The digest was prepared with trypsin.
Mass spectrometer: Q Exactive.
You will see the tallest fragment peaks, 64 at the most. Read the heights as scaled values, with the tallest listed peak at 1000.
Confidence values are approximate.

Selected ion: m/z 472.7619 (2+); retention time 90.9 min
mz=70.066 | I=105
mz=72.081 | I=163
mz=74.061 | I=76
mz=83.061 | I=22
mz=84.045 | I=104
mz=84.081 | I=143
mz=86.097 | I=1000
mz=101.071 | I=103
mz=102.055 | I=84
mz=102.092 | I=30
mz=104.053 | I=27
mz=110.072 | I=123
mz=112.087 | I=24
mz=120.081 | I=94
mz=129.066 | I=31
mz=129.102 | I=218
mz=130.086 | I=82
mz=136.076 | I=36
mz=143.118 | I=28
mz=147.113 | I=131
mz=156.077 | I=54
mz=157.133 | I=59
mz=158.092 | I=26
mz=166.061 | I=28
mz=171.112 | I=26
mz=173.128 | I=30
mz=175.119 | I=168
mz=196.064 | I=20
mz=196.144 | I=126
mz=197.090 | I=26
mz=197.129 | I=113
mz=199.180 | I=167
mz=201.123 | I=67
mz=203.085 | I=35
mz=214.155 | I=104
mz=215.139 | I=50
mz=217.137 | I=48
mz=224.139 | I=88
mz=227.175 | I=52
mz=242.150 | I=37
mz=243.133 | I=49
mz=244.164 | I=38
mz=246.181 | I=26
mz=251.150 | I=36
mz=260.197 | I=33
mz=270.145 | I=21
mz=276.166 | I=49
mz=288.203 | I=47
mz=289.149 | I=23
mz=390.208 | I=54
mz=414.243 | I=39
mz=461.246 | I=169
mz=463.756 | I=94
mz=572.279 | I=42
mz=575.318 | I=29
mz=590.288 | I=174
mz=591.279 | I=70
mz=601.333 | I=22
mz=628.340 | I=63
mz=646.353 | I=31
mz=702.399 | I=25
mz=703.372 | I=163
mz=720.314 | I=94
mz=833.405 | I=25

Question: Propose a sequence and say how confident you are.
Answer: QLLEASQR, probability 99%

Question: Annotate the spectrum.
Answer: {"175.119": "y1", "390.208": "y3", "461.246": "y4", "590.288": "y5", "703.372": "y6", "242.150": "b2", "158.092": "y1-NH3", "572.279": "y5-H2O", "224.139": "b2-H2O", "101.071": "a1", "214.155": "a2", "463.756": "p-H2O 2+", "199.180": "internal LL-CO", "215.139": "internal LE-CO", "227.175": "internal LL", "243.133": "internal LE", "84.045": "immonium E-H2O", "86.097": "immonium L/I", "102.055": "immonium E", "112.087": "immonium R-NH3"}

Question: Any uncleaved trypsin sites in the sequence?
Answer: Missed sites: 0.

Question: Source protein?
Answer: Kinectin 1 (ktn1, E7F049), residues 612 to 619.